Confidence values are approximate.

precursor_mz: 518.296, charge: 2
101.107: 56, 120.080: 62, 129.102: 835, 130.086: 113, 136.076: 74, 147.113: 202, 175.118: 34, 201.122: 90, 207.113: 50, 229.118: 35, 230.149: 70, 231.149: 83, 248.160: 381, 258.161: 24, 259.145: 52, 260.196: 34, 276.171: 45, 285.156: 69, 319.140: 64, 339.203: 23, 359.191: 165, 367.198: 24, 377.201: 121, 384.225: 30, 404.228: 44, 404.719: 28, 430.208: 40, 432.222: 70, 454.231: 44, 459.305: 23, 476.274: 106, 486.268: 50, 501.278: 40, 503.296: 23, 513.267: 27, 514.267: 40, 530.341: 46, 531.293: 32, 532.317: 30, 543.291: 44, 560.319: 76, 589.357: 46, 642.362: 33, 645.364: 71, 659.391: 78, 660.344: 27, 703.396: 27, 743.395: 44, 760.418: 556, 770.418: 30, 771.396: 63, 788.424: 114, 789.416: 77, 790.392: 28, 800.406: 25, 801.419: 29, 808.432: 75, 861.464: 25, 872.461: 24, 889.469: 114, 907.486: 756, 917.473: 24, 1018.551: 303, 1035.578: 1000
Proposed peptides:
1. KFGNLVETK | 0.99
Mods: none; Formula: C47H78N12O14; Theoretical neutral mass: 1034.5760 Da; Share of listed intensity explained: 80%; Bonds covered: 8 of 8; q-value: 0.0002; Residues whose order the peaks leave open: none
Fragment assignments:
mz,ion
1035.578,p
129.102,y1-H2O
907.486,y8
760.418,y7
248.160,y2
147.113,y1
359.191,y3-H2O
377.201,y3
788.424,b7
889.469,b8
130.086,y1-NH3
476.274,y4
201.122,int(VE-CO)
659.391,b6
560.319,b5
230.149,y2-H2O
432.222,int(FGNL)
285.156,int(GNL)
319.140,int(FGN)
771.396,b7-NH3
120.080,imm(F)
101.107,a1
259.145,b2-NH3
589.357,y5
276.171,b2
543.291,b5-NH3
743.395,y7-NH3
430.208,b4-NH3
229.118,int(VE)
642.362,b6-NH3
384.225,int(GNLV)
770.418,b7-H2O
703.396,y6
872.461,b8-NH3
258.161,b2-H2O

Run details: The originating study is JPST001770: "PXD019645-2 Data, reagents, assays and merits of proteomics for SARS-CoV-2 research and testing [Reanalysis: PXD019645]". Enzymatic digestion was performed using trypsin. Instrument for these spectra: Orbitrap Fusion Lumos.